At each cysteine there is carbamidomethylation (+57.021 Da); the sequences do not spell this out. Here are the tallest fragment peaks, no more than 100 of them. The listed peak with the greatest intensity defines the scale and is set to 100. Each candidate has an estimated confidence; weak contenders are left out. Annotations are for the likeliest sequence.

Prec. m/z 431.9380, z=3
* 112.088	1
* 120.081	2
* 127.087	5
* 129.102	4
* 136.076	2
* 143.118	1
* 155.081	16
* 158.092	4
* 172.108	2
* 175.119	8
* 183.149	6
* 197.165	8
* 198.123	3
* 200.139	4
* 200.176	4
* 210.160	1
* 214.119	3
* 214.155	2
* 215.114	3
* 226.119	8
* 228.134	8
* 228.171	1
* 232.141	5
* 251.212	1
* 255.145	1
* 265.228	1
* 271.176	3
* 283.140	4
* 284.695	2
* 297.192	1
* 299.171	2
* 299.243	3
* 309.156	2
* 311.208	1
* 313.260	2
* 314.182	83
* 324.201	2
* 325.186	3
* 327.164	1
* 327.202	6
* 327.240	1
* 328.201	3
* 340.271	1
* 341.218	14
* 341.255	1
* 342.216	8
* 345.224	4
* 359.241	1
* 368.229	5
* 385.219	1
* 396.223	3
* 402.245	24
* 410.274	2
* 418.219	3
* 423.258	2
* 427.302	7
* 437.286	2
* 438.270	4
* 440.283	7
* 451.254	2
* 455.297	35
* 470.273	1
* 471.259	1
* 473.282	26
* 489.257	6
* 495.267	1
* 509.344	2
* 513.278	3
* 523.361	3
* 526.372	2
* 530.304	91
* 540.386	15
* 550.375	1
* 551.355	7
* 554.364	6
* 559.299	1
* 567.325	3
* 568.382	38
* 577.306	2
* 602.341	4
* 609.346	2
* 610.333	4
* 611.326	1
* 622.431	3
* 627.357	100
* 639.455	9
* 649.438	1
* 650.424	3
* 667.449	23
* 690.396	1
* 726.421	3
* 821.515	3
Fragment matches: [(627.357, "y7"), (530.304, "y6"), (314.182, "y7(2+)"), (568.382, "b5"), (455.297, "b4"), (473.282, "y5"), (402.245, "y4"), (667.449, "b6"), (155.081, "PG internal"), (540.386, "a5"), (341.218, "NIL internal"), (639.455, "a6"), (226.119, "PGA internal"), (228.134, "NI internal"), (175.119, "y1"), (342.216, "b3"), (551.355, "b5-NH3"), (427.302, "a4"), (327.202, "VNI internal"), (127.087, "PG-CO internal"), (232.141, "y2"), (438.270, "b4-NH3"), (345.224, "y3"), (610.333, "y7-NH3"), (200.176, "a2"), (200.139, "NI-CO internal"), (283.140, "PGAG internal"), (158.092, "y1-NH3"), (215.114, "y2-NH3"), (513.278, "y6-NH3"), (328.201, "y3-NH3"), (396.223, "PGAGL internal"), (214.119, "VN internal"), (650.424, "b6-NH3"), (726.421, "y8"), (325.186, "b3-NH3"), (324.201, "b3-H2O"), (284.695, "b5(2+)"), (437.286, "b4-H2O"), (299.171, "GAGL internal"), (385.219, "y4-NH3"), (210.160, "b2-H2O"), (228.171, "b2"), (649.438, "b6-H2O"), (112.088, "immonium R-NH3"), (550.375, "b5-H2O")]
First choice: KVNILVPGAGLGR
Posterior probability: 0.99
Modifications: none
Chemical formula: C58H104N18O15
Theoretical neutral mass: 1292.7929 Da
Precursor mass error: -0.5 ppm
Intensity explained: 84%
Source protein: Carnosine N-methyltransferase (CARNMT1, Q8N4J0)
Species: Homo sapiens
Order not shown by the fragments: K1-V2

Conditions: The sample was obtained from Homo sapiens. The fragments were produced by HCD.